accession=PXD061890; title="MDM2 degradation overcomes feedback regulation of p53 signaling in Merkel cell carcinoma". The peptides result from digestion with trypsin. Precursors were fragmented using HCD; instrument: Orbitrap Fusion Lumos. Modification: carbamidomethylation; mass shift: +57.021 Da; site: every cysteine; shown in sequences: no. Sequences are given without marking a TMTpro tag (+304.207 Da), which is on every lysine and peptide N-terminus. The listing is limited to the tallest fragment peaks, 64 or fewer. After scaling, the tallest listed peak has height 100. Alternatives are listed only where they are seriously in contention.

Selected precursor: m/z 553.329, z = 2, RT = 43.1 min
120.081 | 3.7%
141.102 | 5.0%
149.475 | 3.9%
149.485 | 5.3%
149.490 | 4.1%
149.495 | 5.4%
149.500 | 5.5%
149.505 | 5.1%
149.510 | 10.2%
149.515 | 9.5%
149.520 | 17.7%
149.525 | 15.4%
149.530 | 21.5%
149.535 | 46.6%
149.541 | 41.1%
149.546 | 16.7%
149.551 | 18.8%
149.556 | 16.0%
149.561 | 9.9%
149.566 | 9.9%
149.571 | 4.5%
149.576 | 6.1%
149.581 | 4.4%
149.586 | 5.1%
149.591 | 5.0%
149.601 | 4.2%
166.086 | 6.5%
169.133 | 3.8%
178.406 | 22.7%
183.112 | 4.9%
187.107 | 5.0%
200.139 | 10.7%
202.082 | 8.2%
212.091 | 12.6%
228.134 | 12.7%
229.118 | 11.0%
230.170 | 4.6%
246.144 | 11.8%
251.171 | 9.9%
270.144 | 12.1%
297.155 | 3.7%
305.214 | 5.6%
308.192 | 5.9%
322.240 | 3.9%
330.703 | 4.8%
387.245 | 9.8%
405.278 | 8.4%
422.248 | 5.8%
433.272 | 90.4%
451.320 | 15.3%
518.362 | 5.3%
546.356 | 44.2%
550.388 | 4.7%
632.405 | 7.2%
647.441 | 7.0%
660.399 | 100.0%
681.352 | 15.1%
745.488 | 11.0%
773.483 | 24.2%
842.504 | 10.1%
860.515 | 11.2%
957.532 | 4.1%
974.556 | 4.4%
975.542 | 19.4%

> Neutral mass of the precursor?
With 1.00728 as the proton mass, (m/z − 1.00728) × 2 = 1104.643 Da.

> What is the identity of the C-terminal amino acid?
Leucine or isoleucine, L/I.

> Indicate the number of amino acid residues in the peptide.
7 residues in total.

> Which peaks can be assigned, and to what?
y2 +NI (246.14); b1 +Q (433.27); b2 +I (546.36); b3 +N (660.40); b4 +L (773.48); b5 +S (860.52); b6 +N (974.56); y2-H2O (228.13); y2-NH3 (229.12); b5-H2O (842.50); b6-NH3 (957.53); a1 (405.28); a2 (518.36); a3 (632.41); a4 (745.49); tag ion (305.21)

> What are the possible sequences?
QINLSNI
Est. probability: 99%